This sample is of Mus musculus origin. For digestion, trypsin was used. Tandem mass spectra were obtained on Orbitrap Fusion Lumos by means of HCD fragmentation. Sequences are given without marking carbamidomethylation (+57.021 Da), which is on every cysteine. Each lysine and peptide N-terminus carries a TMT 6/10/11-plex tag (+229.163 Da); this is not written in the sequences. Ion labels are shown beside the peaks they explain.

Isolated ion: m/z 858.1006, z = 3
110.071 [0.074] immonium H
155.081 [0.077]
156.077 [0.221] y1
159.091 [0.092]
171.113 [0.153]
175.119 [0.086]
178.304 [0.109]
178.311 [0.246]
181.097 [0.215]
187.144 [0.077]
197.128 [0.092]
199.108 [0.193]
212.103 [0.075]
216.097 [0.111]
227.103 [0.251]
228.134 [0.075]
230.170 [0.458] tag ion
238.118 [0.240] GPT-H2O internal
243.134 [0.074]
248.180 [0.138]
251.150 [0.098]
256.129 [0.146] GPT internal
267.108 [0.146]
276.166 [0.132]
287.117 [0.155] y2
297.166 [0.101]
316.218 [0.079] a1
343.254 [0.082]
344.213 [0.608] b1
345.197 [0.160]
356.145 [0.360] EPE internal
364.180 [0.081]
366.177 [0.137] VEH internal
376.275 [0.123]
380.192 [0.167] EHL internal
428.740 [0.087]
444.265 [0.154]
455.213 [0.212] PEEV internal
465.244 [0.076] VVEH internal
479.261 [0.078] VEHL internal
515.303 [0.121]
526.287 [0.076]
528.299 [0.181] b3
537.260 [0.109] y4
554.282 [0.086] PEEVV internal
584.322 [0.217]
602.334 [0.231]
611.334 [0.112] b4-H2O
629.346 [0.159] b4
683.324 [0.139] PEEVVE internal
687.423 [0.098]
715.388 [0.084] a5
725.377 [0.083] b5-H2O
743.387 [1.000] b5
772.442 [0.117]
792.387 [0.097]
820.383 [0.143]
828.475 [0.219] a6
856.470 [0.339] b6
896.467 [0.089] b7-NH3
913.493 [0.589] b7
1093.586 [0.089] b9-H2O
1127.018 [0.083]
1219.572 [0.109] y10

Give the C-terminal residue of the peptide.
Histidine, i.e. H.

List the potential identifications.
1. NPSTNLGPTLEPEEVVEHLMH 99%

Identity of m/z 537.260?
The peak at m/z 537.260 comes from y4, that is, the last 4 residues (HLMH), charge 1+.

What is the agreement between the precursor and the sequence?
Using the theoretical m/z of 858.1020, one obtains an error of -1.6 ppm.

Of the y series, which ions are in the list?
y1, y2, y4 and y10.

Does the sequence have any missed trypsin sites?
None present.